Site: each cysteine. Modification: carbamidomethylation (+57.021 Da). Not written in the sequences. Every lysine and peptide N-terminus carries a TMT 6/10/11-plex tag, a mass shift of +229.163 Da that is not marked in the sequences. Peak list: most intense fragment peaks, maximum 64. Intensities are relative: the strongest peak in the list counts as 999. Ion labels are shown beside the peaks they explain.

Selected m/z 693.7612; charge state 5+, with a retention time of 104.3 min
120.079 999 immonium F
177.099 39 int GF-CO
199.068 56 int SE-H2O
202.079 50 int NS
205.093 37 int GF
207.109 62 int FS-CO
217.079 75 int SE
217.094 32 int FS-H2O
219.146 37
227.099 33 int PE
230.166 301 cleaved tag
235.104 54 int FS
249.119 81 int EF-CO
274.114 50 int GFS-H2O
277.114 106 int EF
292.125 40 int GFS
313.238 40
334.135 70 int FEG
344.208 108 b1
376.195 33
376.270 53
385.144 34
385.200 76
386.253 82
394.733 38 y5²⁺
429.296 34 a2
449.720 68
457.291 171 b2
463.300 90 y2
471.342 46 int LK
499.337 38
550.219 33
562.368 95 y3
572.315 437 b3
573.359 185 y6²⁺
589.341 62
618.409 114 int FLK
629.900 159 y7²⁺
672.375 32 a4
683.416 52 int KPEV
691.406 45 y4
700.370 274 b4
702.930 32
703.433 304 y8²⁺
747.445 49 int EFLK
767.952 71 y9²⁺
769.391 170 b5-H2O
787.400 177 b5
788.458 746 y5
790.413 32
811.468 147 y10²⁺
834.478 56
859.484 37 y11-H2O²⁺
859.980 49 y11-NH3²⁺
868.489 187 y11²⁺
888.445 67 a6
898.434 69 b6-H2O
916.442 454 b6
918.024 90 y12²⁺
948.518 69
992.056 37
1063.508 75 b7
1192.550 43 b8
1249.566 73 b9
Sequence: NIDQSEFEGFSFVNSEFLKPEVKS
P(correct): 0.99
Modified residues: only the fixed ones
Chemical formula: C150[13C]12H245N32[15N]3O48
Explained intensity: 90%
Bonds covered: 20 of 23
Protein: Isoform Beta-II of Protein kinase C beta type (Prkcb, P68404-2)
Measured neutral mass: 3463.770 Da
Residues the ladder does not order: F10-F12, K23-S24

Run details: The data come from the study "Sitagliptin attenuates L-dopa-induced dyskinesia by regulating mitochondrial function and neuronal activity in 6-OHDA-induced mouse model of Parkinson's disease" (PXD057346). Origin (species): Mus musculus. Digestion enzyme: trypsin. MS instrument: Orbitrap Exploris 240 | fragmentation: HCD.